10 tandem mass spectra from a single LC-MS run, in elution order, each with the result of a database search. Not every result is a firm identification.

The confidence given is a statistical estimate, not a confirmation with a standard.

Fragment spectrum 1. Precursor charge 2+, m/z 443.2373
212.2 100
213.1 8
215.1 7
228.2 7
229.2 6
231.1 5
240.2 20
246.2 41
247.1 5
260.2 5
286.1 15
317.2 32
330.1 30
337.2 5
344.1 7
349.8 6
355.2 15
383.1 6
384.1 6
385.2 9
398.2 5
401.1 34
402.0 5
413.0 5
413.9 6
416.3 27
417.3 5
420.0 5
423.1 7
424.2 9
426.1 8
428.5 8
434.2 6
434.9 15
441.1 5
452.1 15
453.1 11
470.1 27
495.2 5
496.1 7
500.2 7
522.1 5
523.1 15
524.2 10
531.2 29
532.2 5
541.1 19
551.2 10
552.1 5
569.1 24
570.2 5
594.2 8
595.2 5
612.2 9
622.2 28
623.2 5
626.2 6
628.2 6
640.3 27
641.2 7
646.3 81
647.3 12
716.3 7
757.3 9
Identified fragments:
246.2 → y2
317.2 → y3
416.3 → y4
531.2 → y5
646.3 → y6
240.2 → b3
355.2 → b4
470.1 → b5
569.1 → b6
640.3 → b7
228.2 → y2-H2O
628.2 → y6-H2O
337.2 → b4-H2O
452.1 → b5-H2O
551.2 → b6-H2O
622.2 → b7-H2O
212.2 → a3
417.3 → y4+i
532.2 → y5+i
570.2 → b6+i
623.2 → b7-H2O+i
641.2 → b7+i
647.3 → y6+i
What it could be:
1) GS[-18.0106]LDDVAVK (leaning, 75%)
2) GSLD[-18.0106]DVAVK (doubtful, 10%)

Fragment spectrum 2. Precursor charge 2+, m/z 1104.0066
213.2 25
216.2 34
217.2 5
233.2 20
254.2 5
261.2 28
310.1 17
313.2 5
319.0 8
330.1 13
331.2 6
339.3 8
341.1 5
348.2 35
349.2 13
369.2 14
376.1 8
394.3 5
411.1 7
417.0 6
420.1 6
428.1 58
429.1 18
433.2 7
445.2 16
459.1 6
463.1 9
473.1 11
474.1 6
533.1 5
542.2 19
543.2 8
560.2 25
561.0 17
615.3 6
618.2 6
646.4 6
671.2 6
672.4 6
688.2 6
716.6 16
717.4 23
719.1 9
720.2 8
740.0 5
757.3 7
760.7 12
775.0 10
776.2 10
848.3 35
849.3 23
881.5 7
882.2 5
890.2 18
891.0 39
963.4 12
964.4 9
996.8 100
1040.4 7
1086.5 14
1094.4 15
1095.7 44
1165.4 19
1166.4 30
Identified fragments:
319.0 → y3
433.2 → y4
618.2 → y6
848.3 → y8
963.4 → y9
1094.4 → y10
1165.4 → y11
890.2 → y17²⁺
996.8 → y19²⁺
216.2 → b2
313.2 → b3
428.1 → b4
688.2 → b6
411.1 → b4-NH3
671.2 → b6-NH3
757.3 → b7-H2O
429.1 → b4+i
849.3 → y8+i
964.4 → y9+i
What it could be:
1) SKPDPYSPGLAMDETGQNSGR (confident, 99%)
Share of listed intensity explained: 40%
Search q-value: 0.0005
Specificity: one end was not made by the enzyme

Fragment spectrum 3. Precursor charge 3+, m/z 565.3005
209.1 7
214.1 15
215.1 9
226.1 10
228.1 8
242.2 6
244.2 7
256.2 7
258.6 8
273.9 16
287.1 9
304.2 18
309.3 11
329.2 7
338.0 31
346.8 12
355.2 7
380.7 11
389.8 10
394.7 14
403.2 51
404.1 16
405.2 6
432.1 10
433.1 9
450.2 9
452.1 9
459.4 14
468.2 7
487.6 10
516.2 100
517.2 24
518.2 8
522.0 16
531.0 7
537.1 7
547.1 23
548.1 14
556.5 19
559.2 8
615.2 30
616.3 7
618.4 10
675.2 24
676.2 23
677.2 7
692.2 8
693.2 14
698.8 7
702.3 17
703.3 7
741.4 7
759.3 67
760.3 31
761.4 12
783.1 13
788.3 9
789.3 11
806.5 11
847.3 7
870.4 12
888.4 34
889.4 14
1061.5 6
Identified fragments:
304.2 → y2
403.2 → y3
516.2 → y4
258.6 → y4²⁺
615.2 → y5
702.3 → y6
759.3 → y7
888.4 → y8
242.2 → b2
450.2 → b4
693.2 → b7
806.5 → b8
468.2 → b9²⁺
287.1 → y2-NH3
741.4 → y7-H2O
870.4 → y8-H2O
432.1 → b4-H2O
547.1 → b5-H2O
675.2 → b7-H2O
788.3 → b8-H2O
394.7 → b8-H2O²⁺
1061.5 → b11-H2O
214.1 → a2
559.2 → parent-H2O³⁺
404.1 → y3+i
517.2 → y4+i
616.3 → y5+i
703.3 → y6+i
889.4 → y8+i
What it could be:
1) QIAHN[+0.9840]AGLEGSVIVER (fairly confident, 95%)
Share of listed intensity explained: 59%

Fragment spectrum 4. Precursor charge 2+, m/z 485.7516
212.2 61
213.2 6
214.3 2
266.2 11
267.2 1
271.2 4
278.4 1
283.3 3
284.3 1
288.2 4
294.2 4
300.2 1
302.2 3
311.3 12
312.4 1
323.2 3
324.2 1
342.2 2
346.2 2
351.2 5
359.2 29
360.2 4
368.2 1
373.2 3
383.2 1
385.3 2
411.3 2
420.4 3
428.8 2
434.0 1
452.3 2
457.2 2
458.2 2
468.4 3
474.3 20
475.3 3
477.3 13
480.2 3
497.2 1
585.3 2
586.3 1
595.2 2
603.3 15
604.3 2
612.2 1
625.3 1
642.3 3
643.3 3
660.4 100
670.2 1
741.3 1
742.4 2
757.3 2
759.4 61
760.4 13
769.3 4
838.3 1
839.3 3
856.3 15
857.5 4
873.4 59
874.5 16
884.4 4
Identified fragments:
288.2 → y2
359.2 → y3
474.3 → y4
603.3 → y5
302.2 → y5²⁺
660.4 → y6
759.4 → y7
873.4 → y8
212.2 → b2
311.3 → b3
271.2 → y2-NH3
457.2 → y4-NH3
585.3 → y5-H2O
642.3 → y6-H2O
643.3 → y6-NH3
856.3 → y8-NH3
294.2 → b3-NH3
351.2 → b4-NH3
480.2 → b5-NH3
283.3 → a3
360.2 → y3+i
475.3 → y4+i
604.3 → y5+i
760.4 → y7+i
857.5 → y8-NH3+i
874.5 → y8+i
What it could be:
1) PNVGEDALR (confident, 99%)
Share of listed intensity explained: 83%
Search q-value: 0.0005
Specificity: one end was not made by the enzyme

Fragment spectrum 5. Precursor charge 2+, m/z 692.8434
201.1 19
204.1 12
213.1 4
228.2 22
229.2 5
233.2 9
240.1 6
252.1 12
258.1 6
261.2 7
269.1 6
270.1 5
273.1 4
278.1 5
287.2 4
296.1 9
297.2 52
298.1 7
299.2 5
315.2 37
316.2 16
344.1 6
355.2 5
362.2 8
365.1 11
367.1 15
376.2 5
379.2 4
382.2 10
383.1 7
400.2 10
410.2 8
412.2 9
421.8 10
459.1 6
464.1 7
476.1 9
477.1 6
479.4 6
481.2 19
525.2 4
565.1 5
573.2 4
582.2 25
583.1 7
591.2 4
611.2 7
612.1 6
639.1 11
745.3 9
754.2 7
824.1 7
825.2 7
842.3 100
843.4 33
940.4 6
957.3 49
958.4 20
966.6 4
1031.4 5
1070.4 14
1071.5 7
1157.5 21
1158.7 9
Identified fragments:
204.1 → y2
367.1 → y3
481.2 → y4
582.2 → y5
745.3 → y6
842.3 → y7
421.8 → y7²⁺
957.3 → y8
479.4 → y8²⁺
1070.4 → y9
1157.5 → y10
228.2 → b3
315.2 → b4
464.1 → y4-NH3
565.1 → y5-NH3
825.2 → y7-NH3
940.4 → y8-NH3
297.2 → b4-H2O
410.2 → b5-H2O
525.2 → b6-H2O
287.2 → a4
400.2 → a5
583.1 → y5+i
843.4 → y7+i
958.4 → y8+i
1071.5 → y9+i
1158.7 → y10+i
What it could be:
1) GGISIDPYTNYGK (confident, 99%)
Share of listed intensity explained: 66%
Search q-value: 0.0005

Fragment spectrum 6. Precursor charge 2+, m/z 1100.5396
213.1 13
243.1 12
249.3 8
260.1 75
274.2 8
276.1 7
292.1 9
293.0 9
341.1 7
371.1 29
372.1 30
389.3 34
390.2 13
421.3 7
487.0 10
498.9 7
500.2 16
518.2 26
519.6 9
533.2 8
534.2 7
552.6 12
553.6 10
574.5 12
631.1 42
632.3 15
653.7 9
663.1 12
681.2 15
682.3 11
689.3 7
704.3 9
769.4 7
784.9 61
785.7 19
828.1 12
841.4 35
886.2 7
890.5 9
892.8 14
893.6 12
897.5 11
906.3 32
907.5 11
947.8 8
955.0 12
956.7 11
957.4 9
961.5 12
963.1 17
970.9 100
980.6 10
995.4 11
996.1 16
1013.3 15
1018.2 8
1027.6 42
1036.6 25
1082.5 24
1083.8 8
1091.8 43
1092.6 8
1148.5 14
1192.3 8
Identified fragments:
260.1 → y2
389.3 → y3
518.2 → y4
631.1 → y5
292.1 → b2
421.3 → b3
681.2 → b5
995.4 → b8
784.9 → b13²⁺
841.4 → b14²⁺
906.3 → b15²⁺
243.1 → y2-NH3
371.1 → y3-H2O
372.1 → y3-NH3
500.2 → y4-H2O
274.2 → b2-H2O
663.1 → b5-H2O
What it could be:
1) KYEMESARPVDFDIEELK selected as M+1 (confident, 99%)
Share of listed intensity explained: 40%
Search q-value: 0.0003

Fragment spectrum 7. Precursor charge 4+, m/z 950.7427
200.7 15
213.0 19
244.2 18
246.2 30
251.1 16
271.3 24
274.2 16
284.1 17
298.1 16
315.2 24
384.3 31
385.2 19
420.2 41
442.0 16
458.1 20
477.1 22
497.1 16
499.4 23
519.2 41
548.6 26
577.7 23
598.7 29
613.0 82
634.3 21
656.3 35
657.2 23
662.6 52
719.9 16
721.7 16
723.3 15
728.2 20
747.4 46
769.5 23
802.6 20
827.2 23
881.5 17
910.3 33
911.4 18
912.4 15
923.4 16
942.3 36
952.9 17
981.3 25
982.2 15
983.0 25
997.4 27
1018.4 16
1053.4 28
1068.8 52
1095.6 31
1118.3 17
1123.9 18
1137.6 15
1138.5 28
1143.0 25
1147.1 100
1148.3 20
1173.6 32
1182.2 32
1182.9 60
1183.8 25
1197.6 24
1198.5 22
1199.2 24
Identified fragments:
420.2 → y4
519.2 → y5
656.3 → y6
769.5 → y7
997.4 → y9
499.4 → y9²⁺
1197.6 → y11
1118.3 → y20²⁺
1182.2 → y22²⁺
384.3 → b4
634.3 → b6
747.4 → b7
1095.6 → b11
613.0 → b12²⁺
662.6 → b13²⁺
315.2 → y3-H2O
1018.4 → y18²⁺ or y29³⁺
1198.5 → y11+i
What it could be:
1) AAQLIHLYAGGEVLAGTVEEDHLTIEANNIHVSADK selected as M+1 (fairly confident, 95%)
Share of listed intensity explained: 34%
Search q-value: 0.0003

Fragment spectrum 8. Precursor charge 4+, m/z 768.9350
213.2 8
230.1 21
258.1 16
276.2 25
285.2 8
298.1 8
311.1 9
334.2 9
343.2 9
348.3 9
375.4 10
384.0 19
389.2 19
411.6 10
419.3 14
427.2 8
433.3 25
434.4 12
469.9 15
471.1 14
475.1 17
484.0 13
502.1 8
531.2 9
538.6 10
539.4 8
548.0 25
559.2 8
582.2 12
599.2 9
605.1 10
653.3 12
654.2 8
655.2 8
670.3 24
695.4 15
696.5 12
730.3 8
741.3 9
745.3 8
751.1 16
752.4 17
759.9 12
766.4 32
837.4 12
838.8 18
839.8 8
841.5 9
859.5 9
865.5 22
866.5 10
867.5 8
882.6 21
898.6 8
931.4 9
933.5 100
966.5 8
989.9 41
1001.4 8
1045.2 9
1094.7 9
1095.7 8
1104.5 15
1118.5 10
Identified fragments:
276.2 → y2
389.2 → y3
502.1 → y4
859.5 → y7
1118.5 → y9
838.8 → y14²⁺
882.6 → y15²⁺
989.9 → y17²⁺
1104.5 → y19²⁺
285.2 → b2
582.2 → b5
695.4 → b6
348.3 → b6²⁺
766.4 → b7
384.0 → b7²⁺
865.5 → b8
433.3 → b8²⁺
966.5 → b9
484.0 → b9²⁺
1094.7 → b10
548.0 → b10²⁺
258.1 → y2-H2O
841.5 → y7-H2O
866.5 → b8+i
1095.7 → b10+i
What it could be:
1) KRPSLIAVTQLTSTSEQIMKDELLIEK selected as M+1 (fairly confident, 90%)
2) KRPSLIAVTQLTSTSEQ[+0.9840]IMKDELLIEK (doubtful, 5%)
Share of listed intensity explained: 44%
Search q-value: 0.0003

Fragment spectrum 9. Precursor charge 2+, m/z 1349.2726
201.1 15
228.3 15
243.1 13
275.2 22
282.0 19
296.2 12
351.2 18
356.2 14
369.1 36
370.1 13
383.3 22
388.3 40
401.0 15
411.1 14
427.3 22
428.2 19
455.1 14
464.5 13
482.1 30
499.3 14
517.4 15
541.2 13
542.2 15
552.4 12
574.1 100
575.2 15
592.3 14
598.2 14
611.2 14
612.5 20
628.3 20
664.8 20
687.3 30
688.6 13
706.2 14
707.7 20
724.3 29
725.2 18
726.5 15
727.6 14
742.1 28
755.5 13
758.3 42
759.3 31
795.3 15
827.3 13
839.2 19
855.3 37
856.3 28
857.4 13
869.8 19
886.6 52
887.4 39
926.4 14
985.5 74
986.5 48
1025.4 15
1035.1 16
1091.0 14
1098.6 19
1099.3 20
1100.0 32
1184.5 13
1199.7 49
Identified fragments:
275.2 → y2
388.3 → y3
517.4 → y4
574.1 → y5
687.3 → y6
758.3 → y7
886.6 → y8
985.5 → y9
1098.6 → y10
1199.7 → y11
1035.1 → y19²⁺
201.1 → b2
401.0 → b4
628.3 → b6
742.1 → b7
855.3 → b8
926.4 → b9
499.3 → y4-H2O
296.2 → b3-H2O
482.1 → b5-H2O
611.2 → b6-NH3
724.3 → b7-H2O
827.3 → a8
575.2 → y5+i
986.5 → y9+i
What it could be:
1) LSLSVQNLANTNEITIVQAIGELKK selected as M+1 (confident, 98%)
Share of listed intensity explained: 52%
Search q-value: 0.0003

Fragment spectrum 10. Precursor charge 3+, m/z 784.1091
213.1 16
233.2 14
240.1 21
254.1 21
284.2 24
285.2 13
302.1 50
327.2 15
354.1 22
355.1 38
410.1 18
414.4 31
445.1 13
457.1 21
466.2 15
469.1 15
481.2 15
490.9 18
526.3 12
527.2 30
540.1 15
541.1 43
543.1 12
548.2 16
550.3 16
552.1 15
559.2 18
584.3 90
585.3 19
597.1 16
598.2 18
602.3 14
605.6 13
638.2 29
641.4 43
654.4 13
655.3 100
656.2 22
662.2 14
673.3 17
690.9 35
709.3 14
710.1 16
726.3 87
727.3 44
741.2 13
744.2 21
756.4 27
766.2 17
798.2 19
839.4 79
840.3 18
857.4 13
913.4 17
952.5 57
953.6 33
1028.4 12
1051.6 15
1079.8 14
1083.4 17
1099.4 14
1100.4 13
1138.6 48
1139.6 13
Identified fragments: none made
What it could be: not identified

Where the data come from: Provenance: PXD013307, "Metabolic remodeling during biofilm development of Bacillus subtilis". Sample source (organism): Bacillus subtilis subsp. subtilis NCIB 3610 = ATCC 6051 = DSM 10. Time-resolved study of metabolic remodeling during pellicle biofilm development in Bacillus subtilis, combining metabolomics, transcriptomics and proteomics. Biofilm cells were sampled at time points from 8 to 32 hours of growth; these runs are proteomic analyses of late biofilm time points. Conditions of this sample: strain: NCIB 3610; material: pellicle biofilm cells; time: 32 h. The proteins were cleaved with trypsin. Fragmented using HCD. The fragment scans are low resolution (about ±0.5 m/z).